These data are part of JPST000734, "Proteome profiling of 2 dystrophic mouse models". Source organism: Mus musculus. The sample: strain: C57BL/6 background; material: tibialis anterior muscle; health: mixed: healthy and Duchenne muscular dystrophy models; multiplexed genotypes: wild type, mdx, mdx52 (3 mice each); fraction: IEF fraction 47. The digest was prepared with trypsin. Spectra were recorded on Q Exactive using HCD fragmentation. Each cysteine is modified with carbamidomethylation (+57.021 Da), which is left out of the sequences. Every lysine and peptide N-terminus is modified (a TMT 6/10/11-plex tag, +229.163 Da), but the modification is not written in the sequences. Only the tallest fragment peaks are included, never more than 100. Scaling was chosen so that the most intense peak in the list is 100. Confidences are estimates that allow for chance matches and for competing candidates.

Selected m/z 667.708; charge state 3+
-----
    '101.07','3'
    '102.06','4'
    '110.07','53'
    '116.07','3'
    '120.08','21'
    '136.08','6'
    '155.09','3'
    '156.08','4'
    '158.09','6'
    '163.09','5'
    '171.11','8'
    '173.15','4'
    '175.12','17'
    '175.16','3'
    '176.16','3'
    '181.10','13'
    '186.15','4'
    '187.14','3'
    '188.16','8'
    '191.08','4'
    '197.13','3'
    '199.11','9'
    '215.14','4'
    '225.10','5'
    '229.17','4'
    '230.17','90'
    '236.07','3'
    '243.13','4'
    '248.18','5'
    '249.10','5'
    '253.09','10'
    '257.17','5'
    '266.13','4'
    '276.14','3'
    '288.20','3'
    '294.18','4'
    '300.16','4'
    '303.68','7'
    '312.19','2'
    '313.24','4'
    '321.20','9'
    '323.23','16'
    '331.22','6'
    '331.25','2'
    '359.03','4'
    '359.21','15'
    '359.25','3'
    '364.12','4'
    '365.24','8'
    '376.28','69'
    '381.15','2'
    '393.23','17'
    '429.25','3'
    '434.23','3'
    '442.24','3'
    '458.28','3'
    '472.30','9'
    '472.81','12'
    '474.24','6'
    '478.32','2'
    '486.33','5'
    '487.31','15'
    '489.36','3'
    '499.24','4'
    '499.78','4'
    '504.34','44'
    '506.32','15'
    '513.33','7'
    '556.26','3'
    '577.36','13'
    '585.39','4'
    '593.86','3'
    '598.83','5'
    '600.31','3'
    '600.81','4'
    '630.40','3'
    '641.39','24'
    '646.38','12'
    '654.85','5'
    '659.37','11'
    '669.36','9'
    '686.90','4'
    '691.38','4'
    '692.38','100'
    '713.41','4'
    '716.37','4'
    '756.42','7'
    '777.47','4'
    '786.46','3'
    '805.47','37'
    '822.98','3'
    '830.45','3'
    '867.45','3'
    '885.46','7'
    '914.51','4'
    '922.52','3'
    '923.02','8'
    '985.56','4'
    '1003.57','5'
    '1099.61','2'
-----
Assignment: YLADLPTLEDHQK - very strong
Explained intensity: 67% | Backbone bonds with an ion: 11 of 12 | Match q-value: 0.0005 | Source protein: Centrosomal protein of 85 kDa (Cep85, Q8BMK0) | Protein positions: 481-493 | Residues whose order the peaks leave open: P6-T7
Fragment ions:
101.07: Q immonium
102.06: E immonium
110.07: H immonium
136.08: Y immonium
171.11: internal PT-CO
181.10: internal PT-H2O
187.14: internal TL-CO
197.13: internal TL-H2O
199.11: internal PT
215.14: internal TL
225.10: internal DH-CO
230.17: cleaved tag
243.13: internal LE
253.09: internal DH
266.13: internal HQ
294.18: internal LPT-H2O
300.16: internal LAD
312.19: internal LPT
321.20: y(3)++
359.25: y(1)-NH3
365.24: a(1)
376.28: y(1)
381.15: internal DHQ
393.23: b(1)
434.23: y(5)-H2O++
478.32: a(2)
486.33: y(2)-H2O
487.31: y(2)-NH3
499.78: y(6)++
504.34: y(2)
506.32: b(2)
556.26: internal PTLED
577.36: b(3)
598.83: y(8)++
641.39: y(3)
692.38: b(4)
756.42: y(4)
777.47: a(5)
805.47: b(5)
867.45: y(5)-H2O
885.46: y(5)
985.56: b(7)-H2O
1003.57: b(7)